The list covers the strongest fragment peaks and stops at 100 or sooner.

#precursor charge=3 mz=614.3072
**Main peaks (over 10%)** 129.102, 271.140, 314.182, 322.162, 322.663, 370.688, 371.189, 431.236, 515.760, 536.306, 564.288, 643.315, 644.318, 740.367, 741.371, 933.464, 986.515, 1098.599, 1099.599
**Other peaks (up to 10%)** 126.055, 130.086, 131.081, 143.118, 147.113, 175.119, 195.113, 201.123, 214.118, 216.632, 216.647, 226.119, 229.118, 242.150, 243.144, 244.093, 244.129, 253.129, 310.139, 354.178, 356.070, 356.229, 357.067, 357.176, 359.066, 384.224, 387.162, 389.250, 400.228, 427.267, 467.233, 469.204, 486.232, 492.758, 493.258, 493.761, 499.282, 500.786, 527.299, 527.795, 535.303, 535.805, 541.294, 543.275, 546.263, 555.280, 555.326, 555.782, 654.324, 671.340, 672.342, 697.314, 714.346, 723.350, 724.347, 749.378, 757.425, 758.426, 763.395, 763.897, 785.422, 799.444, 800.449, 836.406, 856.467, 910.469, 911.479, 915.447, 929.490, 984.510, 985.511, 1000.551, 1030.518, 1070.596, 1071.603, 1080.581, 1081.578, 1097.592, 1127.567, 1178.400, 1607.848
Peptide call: SANNVDLPPPSGSSEK[GG]K - strong
Modifications: a diglycine remnant of ubiquitin on K16
Chemical formula: C76H125N23O30
Intensity explained: 14%
Backbone bonds with an ion: 9 of 16
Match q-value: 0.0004
Neutral mass: 1839.900 Da
Identified fragments: {"129.102": "y1-H2O", "130.086": "y1-NH3", "131.081": "a2", "147.113": "y1", "387.162": "b4", "389.250": "y2", "467.233": "y8 2+", "469.204": "b5-NH3", "486.232": "b5", "515.760": "y9 2+", "555.280": "y10-H2O 2+", "555.782": "y10-H2O 2+ isotope", "564.288": "y10 2+", "697.314": "b7-NH3", "714.346": "b7", "749.378": "y6", "836.406": "y7", "915.447": "y8-H2O", "933.464": "y8", "1030.518": "y9", "1127.567": "y10"}

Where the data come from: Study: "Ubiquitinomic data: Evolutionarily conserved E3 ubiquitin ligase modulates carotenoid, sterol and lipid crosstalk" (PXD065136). Taxon: Phaffia rhodozyma. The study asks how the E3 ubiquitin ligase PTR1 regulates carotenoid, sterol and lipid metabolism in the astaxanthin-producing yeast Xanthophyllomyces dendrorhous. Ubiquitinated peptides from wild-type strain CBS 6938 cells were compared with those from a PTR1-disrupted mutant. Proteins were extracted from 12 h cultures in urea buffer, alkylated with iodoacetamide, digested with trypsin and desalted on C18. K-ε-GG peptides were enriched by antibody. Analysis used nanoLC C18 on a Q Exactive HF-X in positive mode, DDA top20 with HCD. Recorded for this sample: strain: CBS 6938; material: cells; time: 12 h culture; extract: K-ε-GG ubiquitin remnant peptide enrichment. Protease used: trypsin. Acquisition details: instrument Q Exactive HF-X, fragmentation HCD.